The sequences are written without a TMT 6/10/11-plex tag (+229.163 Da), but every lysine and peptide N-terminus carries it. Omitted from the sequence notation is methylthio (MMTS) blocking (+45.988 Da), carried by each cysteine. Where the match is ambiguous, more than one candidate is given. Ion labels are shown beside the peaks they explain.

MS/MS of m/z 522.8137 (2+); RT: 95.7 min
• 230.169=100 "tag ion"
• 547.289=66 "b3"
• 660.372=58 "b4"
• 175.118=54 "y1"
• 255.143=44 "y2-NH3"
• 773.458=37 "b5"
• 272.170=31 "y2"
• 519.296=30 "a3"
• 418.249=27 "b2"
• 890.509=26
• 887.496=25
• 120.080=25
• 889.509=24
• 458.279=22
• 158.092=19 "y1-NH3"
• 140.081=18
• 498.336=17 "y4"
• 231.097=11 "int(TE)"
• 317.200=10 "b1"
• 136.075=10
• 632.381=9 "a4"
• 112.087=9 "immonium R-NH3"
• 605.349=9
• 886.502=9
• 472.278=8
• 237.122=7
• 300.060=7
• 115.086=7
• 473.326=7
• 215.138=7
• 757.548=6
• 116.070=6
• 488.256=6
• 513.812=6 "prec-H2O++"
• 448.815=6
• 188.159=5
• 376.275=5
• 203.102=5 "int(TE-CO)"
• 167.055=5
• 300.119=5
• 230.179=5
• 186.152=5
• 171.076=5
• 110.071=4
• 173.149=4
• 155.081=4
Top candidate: STELIPR, probability 0.99
Mods: only the fixed ones
Chemical formula: C43[13C]4H82N11[15N]O14
Monoisotopic mass: 1043.6178 Da
Explained intensity: 66%
Bond coverage: 6 of 6
Order not shown by the fragments: none

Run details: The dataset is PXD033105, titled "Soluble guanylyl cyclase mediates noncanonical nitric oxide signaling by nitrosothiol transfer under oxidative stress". The study covers Mus musculus and Rattus norvegicus. Proteolysis: trypsin. Spectrometer: Q Exactive HF.